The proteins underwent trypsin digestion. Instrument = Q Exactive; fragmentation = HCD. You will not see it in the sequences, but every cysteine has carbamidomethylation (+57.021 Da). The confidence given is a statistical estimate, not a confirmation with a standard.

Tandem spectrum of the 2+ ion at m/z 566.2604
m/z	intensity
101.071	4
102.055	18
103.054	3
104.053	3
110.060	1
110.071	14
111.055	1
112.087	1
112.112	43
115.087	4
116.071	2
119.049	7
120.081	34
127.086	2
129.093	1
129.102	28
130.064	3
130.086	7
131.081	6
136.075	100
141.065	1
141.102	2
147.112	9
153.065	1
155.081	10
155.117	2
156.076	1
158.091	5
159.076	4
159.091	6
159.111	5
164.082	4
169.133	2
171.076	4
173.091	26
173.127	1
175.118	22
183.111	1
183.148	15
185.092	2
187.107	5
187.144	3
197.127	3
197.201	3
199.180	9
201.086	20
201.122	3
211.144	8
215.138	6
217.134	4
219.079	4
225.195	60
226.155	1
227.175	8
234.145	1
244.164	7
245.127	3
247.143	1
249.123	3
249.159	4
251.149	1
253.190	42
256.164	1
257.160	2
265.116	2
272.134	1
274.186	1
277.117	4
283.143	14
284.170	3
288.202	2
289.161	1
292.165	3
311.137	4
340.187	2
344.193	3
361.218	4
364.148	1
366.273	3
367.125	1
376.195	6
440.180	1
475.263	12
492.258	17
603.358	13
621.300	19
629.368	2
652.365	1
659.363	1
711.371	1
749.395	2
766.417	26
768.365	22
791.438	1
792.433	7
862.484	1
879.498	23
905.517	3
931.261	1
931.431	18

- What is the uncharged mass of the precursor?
  It is 1130.506 Da, since (m/z − 1.00728) × 2 gives that value.

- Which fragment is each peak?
  y1 +R 175.118
y2 +V 274.186
y3 +S 361.218
y4 +M 492.258
y5 +E 621.300
y6 +F 768.365
y7 +Y 931.431
b2 +AE 201.086
b3 +Y 364.148
y1-NH3 158.091
y2-NH3 257.160
y3-NH3 344.193
a2 173.091
internal EYF 440.180
immonium E 102.055
immonium M 104.053
immonium R-NH3 112.087
immonium F 120.081
immonium Y 136.075

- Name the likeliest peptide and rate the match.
  AEYFEMSVR, probability 0.99

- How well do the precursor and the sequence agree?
  The computed m/z is 566.2606; the error is therefore -0.4 ppm.

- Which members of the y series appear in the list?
  y1, y2, y3, y4, y5, y6 and y7.

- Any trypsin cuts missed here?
  No missed sites.